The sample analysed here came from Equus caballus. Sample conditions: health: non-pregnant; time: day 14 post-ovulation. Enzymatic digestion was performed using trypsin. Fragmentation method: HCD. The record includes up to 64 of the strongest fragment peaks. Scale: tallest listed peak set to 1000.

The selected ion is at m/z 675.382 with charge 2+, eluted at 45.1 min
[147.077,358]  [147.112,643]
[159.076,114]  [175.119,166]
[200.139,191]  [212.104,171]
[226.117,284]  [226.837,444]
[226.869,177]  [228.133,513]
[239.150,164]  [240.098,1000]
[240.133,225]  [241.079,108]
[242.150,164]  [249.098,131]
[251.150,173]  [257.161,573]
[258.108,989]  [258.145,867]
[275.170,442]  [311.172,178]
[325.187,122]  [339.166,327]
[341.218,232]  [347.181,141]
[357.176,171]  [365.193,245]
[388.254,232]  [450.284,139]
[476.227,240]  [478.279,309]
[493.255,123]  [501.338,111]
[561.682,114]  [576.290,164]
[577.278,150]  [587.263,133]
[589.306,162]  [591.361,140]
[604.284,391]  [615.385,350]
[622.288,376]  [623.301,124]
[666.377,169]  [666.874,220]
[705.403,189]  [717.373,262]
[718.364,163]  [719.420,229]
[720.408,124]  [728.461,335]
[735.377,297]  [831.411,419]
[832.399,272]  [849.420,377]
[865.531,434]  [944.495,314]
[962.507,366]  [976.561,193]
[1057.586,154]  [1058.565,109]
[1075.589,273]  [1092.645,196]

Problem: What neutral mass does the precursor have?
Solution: 1348.749 Da, which is the difference m/z − 1.00728 multiplied by 2.

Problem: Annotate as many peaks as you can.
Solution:
- 147.11: y1 +K
- 275.17: y2 +Q
- 388.25: y3 +L
- 501.34: y4 +L
- 615.39: y5 +N
- 728.46: y6 +I
- 865.53: y7 +H
- 1092.65: y9 +VQ
- 258.11: b2 +EQ
- 357.18: b3 +V
- 622.29: b5 +QH
- 735.38: b6 +I
- 849.42: b7 +N
- 962.51: b8 +L
- 1075.59: b9 +L
- 257.16: y2-H2O
- 258.15: y2-NH3
- 976.56: y8-NH3
- 240.10: b2-H2O
- 241.08: b2-NH3
- 339.17: b3-H2O
- 604.28: b5-H2O
- 717.37: b6-H2O
- 831.41: b7-H2O
- 832.40: b7-NH3
- 944.50: b8-H2O
- 1057.59: b9-H2O
- 1058.57: b9-NH3
- 666.38: precursor-H2O^2+
- 666.87: precursor-NH3^2+
- 200.14: internal-QV-CO
- 228.13: internal-QV
- 242.15: internal-LQ
- 251.15: internal-HI
- 341.22: internal-INL
- 365.19: internal-VQH
- 478.28: internal-VQHI

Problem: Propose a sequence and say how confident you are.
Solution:
1. EQVQHINLLQK: 99%